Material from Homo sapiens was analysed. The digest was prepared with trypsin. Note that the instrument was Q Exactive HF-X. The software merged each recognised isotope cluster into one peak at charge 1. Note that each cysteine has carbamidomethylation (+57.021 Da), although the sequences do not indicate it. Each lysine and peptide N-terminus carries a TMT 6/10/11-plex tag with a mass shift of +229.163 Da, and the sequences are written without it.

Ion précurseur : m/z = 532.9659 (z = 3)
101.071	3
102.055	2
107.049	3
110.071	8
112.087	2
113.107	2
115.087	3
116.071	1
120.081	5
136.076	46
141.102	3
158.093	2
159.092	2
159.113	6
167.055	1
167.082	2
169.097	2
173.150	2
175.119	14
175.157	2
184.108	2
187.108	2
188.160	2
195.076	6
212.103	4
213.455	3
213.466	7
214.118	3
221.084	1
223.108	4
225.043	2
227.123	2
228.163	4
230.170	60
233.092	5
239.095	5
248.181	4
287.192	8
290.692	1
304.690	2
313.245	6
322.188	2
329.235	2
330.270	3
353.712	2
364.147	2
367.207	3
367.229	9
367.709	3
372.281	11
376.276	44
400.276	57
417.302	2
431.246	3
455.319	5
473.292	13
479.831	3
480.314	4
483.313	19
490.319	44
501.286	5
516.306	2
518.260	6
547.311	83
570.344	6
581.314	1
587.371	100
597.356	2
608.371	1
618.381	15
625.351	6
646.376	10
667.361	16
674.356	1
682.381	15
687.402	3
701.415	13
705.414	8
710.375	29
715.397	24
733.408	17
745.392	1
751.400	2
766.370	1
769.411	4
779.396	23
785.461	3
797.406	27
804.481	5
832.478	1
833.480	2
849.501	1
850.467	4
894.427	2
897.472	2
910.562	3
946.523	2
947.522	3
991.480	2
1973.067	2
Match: GLM[Oxidation]YSVNPNK (prob. 99%)
Mass error: +0.7 ppm
Intensity explained: 70%
Cleavages seen: 9 of 9
Protein's organism: Homo sapiens
Matched peaks:
y1: 376.276
y2: 490.319
y3: 587.371
y4: 701.415
b1: 287.192
b2: 400.276
b3: 547.311
b4: 710.375
b5: 797.406
y2-NH3: 473.292
y3-NH3: 570.344
b3-CH4SO: 483.313
b4-CH4SO: 646.376
b5-CH4SO: 733.408
b5-H2O: 779.396
b6-CH4SO: 832.478
b7-CH4SO: 946.523
a2: 372.281
a4: 682.381
a5: 769.411
int(SV-CO): 159.113
int(SV-H2O): 169.097
int(NP-CO): 184.108
int(SV): 187.108
int(NP): 212.103
int(VN): 214.118
imm(Y): 136.076
whole tag: 230.170